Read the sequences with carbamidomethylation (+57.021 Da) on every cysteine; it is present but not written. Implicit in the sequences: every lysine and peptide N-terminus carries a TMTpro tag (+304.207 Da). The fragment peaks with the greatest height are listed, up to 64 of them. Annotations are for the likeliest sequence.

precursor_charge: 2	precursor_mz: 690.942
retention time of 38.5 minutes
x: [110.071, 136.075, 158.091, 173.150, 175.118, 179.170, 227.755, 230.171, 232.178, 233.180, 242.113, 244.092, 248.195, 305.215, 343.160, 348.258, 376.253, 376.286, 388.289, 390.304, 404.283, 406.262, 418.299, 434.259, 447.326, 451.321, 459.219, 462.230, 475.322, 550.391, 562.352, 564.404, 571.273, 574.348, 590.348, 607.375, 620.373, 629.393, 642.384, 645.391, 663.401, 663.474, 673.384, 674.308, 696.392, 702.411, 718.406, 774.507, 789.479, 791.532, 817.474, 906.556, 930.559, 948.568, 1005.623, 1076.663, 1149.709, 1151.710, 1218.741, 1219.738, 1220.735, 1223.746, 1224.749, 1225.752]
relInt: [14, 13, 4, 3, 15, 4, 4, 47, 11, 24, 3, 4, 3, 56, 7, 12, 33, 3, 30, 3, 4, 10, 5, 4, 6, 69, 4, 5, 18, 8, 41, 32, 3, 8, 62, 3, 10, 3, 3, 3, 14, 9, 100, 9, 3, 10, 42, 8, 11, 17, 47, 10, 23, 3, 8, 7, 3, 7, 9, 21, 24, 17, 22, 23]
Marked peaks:
- 451.321: y1
- 564.404: y2
- 663.474: y3
- 791.532: y4
- 906.556: y5
- 1005.623: y6
- 376.253: b1
- 475.322: b2
- 590.348: b3
- 718.406: b4
- 817.474: b5
- 930.559: b6
- 774.507: y4-NH3
- 348.258: a1
- 447.326: a2
- 562.352: a3
- 789.479: a5
- 244.092: int DQ
- 343.160: int VDQ
- 305.215: cleaved tag
Ranked matches:
#1 AVDQVIK [99%]
Elemental formula: C50[13C]14H111N11[15N]4O17
Calculated mass: 1379.8633 Da
Share of listed intensity explained: 49%
Precursor neutral mass: 1379.869 Da
Residues whose order the peaks leave open: none

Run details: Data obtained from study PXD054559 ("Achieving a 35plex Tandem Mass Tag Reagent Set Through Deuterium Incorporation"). Organism of origin: Homo sapiens. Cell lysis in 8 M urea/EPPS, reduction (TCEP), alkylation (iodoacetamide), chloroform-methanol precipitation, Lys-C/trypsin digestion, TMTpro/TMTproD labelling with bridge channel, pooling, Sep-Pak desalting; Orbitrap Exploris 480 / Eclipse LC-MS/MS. Sample details: material: cells. Peptides were produced with trypsin as the protease. Fragmentation = HCD.